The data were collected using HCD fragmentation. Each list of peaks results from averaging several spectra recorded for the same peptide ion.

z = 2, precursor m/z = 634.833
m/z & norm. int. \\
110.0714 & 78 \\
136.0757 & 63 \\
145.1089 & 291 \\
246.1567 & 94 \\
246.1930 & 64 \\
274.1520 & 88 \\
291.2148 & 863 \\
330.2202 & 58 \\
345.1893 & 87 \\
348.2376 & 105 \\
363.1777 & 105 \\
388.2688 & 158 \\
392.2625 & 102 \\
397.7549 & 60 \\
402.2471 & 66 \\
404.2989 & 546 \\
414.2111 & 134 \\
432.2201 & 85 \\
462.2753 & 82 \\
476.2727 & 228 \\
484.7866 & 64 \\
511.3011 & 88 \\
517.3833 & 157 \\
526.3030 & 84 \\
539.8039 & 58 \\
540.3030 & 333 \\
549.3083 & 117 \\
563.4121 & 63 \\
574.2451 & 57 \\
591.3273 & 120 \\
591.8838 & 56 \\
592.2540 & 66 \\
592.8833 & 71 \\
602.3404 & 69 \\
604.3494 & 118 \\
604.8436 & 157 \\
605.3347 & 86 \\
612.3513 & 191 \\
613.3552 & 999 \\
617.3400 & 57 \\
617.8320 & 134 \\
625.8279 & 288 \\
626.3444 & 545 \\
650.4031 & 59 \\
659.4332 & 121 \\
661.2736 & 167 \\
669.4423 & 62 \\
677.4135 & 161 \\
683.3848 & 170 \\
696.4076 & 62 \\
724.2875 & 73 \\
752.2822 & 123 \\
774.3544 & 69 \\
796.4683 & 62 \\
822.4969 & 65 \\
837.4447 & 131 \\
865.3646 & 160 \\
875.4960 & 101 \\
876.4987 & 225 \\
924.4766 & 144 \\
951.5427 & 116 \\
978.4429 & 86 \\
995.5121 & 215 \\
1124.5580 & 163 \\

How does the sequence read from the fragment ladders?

The neutral mass of the precursor (m/z 634.833, 2+) is 1267.651 Da.

From the C-terminus, the y series, with water plus one proton (19.018) as its origin:
y1 291.2148: +272.1970 = K(+144.10)
y2 404.2989: +113.0841 = L/I
y3 517.3833: +113.0844 = L/I
y? 677.4135: +160.0302 = a gap, perhaps C + G
y? 837.4447: +160.0312 = a gap, perhaps C + G
y? 924.4766: +87.0319 = S
y? 995.5121: +71.0355 = A
The whole peptide (MH+) lies 273.15 above the last y ion, matching E with the terminal +144.10

b series from the N-terminal end, starting value H+ (1.007):
b1 274.1520: +273.1447 = E with the terminal +144.10
b2 345.1893: +71.0373 = A
b3 432.2201: +87.0308 = S
b? 592.2540: +160.0339 = a gap, perhaps C + G
b? 752.2822: +160.0282 = a gap, perhaps C + G
b? 865.3646: +113.0824 = L/I
b? 978.4429: +113.0783 = L/I
MH+ less water exceeds the last b ion by 272.21, corresponding to K(+144.10)

Combined: [iTRAQ4plex]-EAS{160.0339}{160.0282}LLK[iTRAQ4plex]. These steps give only the mass of each gap. Any L could be I.

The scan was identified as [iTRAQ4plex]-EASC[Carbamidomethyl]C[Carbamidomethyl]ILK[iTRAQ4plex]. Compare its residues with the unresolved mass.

C[Carbamidomethyl] weighs 160.031, for the gap of 160.0339.
C[Carbamidomethyl] weighs 160.031, for the gap of 160.0282.
Whole peptide: calculated 1267.651 Da, measured 1267.651.

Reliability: 0.99
Annotated peaks: y1 291.2148 | y2 404.2989 | y3 517.3833 | y4 677.4135 | y5 837.4447 | y6 924.4766 | y7 995.5121 | b1 274.1520 | b2 345.1893 | b3 432.2201 | b4 592.2540 | b5 752.2822 | b6 865.3646 | b7 978.4429 | b3-H2O 414.2111 | b4-H2O 574.2451 | a1 246.1567 | a5 724.2875 | precursor-H2O²⁺ 625.8279 | cleaved tag 145.1089